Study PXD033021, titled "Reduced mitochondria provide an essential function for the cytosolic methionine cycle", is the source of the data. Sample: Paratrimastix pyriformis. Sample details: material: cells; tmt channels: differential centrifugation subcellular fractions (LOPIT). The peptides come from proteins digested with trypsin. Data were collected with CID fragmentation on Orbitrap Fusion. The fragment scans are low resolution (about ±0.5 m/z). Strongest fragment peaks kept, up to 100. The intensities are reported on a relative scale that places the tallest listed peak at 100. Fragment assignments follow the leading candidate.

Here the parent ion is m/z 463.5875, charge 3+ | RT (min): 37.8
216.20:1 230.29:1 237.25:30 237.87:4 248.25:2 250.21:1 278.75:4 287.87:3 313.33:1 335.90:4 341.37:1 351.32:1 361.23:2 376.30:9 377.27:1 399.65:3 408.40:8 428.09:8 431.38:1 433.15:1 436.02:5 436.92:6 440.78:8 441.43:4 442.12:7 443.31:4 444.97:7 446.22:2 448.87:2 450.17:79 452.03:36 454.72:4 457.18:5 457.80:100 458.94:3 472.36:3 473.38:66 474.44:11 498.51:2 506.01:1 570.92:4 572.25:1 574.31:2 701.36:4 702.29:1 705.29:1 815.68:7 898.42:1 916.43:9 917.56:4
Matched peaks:
mz,ion
376.30,y1
473.38,y2
237.25,y2^2
287.87,y3^2
701.36,b6
408.40,b7^2
916.43,b8
450.17,b8-H2O^2 or b8-NH3^2
457.80,precursor-H2O^3
377.27,y1 M+1
474.44,y2 M+1
702.29,b6 M+1
917.56,b8 M+1
Call: FGRPNENTPK(tmt) (confidence 99%)
PTMs: a TMT 6/10/11-plex tag on K10
Formula: C58[13C]4H98N17[15N]O18
Calculated monoisotopic mass: 1387.7411 Da
Precursor mass error: -0.3 ppm
Bonds covered: 4 of 9
Source protein: Centromere/microtubule-binding protein cbf5 (PAPYR_3224, A0ABQ8UN45)
Location: 379-388
Residues the ladder does not order: F1-E6